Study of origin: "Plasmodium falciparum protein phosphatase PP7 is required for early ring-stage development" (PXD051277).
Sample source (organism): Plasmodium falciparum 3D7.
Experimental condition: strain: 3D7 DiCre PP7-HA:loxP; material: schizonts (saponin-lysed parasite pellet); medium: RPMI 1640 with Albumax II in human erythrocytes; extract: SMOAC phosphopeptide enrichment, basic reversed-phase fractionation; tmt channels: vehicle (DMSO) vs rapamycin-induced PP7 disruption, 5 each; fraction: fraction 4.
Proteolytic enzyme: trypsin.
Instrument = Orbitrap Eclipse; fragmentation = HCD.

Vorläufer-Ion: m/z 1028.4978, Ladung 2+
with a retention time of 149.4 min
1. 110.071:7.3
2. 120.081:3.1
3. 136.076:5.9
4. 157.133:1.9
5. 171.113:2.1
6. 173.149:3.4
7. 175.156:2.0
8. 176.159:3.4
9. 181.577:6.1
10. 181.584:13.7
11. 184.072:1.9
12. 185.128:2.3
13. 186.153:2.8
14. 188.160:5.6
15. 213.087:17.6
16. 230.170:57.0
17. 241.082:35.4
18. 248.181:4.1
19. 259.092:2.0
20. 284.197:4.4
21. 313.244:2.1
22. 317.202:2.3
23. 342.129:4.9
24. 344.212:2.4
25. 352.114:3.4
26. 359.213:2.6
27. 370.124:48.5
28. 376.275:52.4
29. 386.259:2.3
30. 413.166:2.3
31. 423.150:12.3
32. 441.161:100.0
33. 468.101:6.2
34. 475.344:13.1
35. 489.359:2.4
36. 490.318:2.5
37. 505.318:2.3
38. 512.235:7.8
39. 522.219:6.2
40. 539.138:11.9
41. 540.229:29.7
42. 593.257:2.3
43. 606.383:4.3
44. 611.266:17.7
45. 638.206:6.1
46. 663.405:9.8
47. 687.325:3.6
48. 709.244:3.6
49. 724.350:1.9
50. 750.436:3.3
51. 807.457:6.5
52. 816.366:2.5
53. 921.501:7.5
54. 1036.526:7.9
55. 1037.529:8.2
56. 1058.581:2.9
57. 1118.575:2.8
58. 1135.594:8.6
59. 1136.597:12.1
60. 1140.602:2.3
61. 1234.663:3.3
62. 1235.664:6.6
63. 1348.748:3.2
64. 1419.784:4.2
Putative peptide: [Acetyl]-S[Phospho]EEAVALVVDNGSGMVK[TMT6plex]
Reliability: confident
PTMs: acetylation on the N-terminus, phosphorylation on S1 and a TMT 6/10/11-plex tag on K17; Molecular formula: C81[13C]4H144N20[15N]O33PS; Calculated monoisotopic mass: 2054.9798 Da; Precursor error: +0.6 ppm; Explained intensity: 75%; Bonds covered: 14 of 16; Protein: Actin-2 (ACT2, Q8ILW9); Location: 2-18
Peaks accounted for: 157.133 [AL-28 internal] | 171.113 [AV internal] | 185.128 [AL internal] | 230.170 [intact tag] | 241.082 [b2-98] | 259.092 [EE internal] | 284.197 [VAL internal] | 370.124 [b3-98] | 376.275 [y1] | 441.161 [b4-98] | 468.101 [b3] | 475.344 [y2] | 539.138 [b4] | 540.229 [b5-98] | 606.383 [y3] | 611.266 [b6-98] | 638.206 [b5] | 663.405 [y4] | 709.244 [b6] | 724.350 [b7-98] | 750.436 [y5] | 807.457 [y6] | 921.501 [y7] | 1036.526 [y8] | 1037.529 [y8 13C] | 1118.575 [y9-17] | 1135.594 [y9] | 1136.597 [y9 13C] | 1234.663 [y10]